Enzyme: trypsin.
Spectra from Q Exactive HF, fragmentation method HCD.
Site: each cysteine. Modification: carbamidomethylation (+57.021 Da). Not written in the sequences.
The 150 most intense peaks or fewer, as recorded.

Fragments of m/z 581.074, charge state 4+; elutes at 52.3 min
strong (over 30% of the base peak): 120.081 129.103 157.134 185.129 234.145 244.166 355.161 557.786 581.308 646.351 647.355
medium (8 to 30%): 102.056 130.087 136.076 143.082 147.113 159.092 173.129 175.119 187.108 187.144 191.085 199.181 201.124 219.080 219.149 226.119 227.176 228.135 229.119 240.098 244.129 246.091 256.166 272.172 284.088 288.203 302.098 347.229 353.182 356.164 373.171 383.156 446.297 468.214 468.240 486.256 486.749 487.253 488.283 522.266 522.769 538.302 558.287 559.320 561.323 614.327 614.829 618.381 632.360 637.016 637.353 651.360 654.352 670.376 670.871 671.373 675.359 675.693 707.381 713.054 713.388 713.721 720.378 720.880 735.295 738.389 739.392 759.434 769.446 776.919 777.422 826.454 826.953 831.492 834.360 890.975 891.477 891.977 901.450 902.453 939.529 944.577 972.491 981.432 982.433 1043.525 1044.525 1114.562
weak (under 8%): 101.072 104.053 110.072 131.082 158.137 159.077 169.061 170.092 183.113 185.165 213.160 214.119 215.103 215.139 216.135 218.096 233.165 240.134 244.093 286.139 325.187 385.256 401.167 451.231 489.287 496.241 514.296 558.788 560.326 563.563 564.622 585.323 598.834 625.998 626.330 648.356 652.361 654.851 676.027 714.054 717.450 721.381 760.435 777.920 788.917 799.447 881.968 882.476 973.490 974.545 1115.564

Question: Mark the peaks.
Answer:
147.113 → y1 +K
234.145 → y2 +S
347.229 → y3 +L
446.297 → y4 +V
561.323 → y5 +D
632.360 → y6 +A
939.529 → y9 +GHL
598.834 → y11(2+) +EK
776.919 → y14(2+) +LDQ
826.454 → y15(2+) +V
890.975 → y16(2+) +E
637.016 → y17(3+) +K
675.359 → y18(3+) +D
713.054 → y19(3+) +L
185.129 → b2 +AL
670.376 → b6
769.446 → b7 +V
788.917 → b14(2+)
625.998 → b17(3+) +LAD
129.103 → y1-H2O
130.087 → y1-NH3
216.135 → y2-H2O
215.139 → y4-NH3(2+)
654.352 → y12-NH3(2+)
881.968 → y16-H2O(2+)
157.134 → a2
286.139 → ADV internal
355.161 → DKE-H2O internal
373.171 → DKE internal
486.256 → LDKE internal
101.072 → Imm-Q
102.056 → Imm-E
110.072 → Imm-H
158.137 → a2 M+1
356.164 → DKE-H2O internal M+1
626.330 → b17(3+) M+1
637.353 → y17(3+) M+1
654.851 → y12-NH3(2+) M+1
675.693 → y18(3+) M+1
676.027 → y18(3+) M+2
713.388 → y19(3+) M+1
713.721 → y19(3+) M+2
714.054 → y19(3+) M+3
777.422 → y14(2+) M+1
777.920 → y14(2+) M+2
826.953 → y15(2+) M+1
882.476 → y16-H2O(2+) M+1
891.477 → y16(2+) M+1
891.977 → y16(2+) M+2

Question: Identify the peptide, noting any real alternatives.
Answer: ALLDKEVLDQEKGHLADVLSK
Reliability: 99%